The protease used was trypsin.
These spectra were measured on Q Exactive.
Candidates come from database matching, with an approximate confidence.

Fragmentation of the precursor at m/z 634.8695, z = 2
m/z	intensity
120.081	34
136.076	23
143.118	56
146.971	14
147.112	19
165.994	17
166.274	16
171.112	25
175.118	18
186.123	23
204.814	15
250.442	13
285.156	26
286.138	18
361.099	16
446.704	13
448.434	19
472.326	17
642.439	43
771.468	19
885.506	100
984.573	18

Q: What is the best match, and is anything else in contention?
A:
* GLNVNEAVALIR, confident

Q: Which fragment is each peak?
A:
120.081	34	?
136.076	23	?
143.118	56	a2
146.971	14	?
147.112	19	?
165.994	17	?
166.274	16	?
171.112	25	b2
175.118	18	y1
186.123	23	?
204.814	15	?
250.442	13	?
285.156	26	b3
286.138	18	?
361.099	16	?
446.704	13	?
448.434	19	?
472.326	17	y4
642.439	43	y6
771.468	19	y7
885.506	100	y8
984.573	18	y9

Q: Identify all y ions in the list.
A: y1, y4, y6, y7, y8 and y9.

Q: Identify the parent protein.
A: C-terminal processing peptidase (PV946_00465, A0AAP3YAR0), residues 149 to 160.